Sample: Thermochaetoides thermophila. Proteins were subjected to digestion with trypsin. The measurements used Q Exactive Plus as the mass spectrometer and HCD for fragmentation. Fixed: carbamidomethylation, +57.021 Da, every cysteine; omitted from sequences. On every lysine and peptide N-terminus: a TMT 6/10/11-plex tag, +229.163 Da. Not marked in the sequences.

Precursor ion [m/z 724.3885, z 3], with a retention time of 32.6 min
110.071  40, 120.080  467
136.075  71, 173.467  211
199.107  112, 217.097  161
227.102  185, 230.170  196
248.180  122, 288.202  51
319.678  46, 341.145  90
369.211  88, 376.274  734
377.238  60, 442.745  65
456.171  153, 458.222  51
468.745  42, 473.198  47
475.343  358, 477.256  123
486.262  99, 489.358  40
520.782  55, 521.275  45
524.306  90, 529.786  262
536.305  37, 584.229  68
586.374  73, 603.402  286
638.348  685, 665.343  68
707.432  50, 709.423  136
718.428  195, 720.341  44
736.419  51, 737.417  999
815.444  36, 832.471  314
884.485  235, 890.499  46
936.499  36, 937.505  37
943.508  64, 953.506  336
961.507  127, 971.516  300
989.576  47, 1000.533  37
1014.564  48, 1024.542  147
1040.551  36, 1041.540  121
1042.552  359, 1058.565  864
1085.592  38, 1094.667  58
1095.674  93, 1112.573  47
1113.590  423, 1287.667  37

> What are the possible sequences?
FFNVFSAAPENDQVK
Probability correct: 99%

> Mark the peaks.
120.08 [imm F], 199.11 [internal-PE-CO], 227.10 [internal-PE], 230.17 [whole tag], 341.15 [internal-PEN], 376.27 [y1], 377.24 [b1], 456.17 [internal-PEND], 475.34 [y2], 520.78 [y7-H2O 2+], 521.28 [y7-NH3 2+], 524.31 [b2], 529.79 [y7 2+], 584.23 [internal-PENDQ], 586.37 [y3-NH3], 603.40 [y3], 638.35 [b3], 709.42 [a4], 718.43 [y4], 737.42 [b4], 815.44 [y5-NH3], 832.47 [y5], 884.49 [b5], 943.51 [y6-H2O], 953.51 [b6-H2O], 961.51 [y6], 971.52 [b6], 1014.56 [a7], 1024.54 [b7-H2O], 1040.55 [y7-H2O], 1041.54 [y7-NH3], 1042.55 [b7], 1058.57 [y7], 1085.59 [a8], 1112.57 [y8-NH3], 1113.59 [b8], 1287.67 [y10]

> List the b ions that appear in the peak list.
b1, b2, b3, b4, b5, b6, b7 and b8.

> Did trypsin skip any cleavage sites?
There are none.

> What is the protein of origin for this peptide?
Serine/threonine-protein phosphatase (CTHT_0036920, G0S7N1, Chaetomium thermophilum), residues 286 to 300.

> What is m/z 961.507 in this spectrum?
The peak at m/z 961.507 is y6: the last 6 residues (ENDQVK), charge 1+.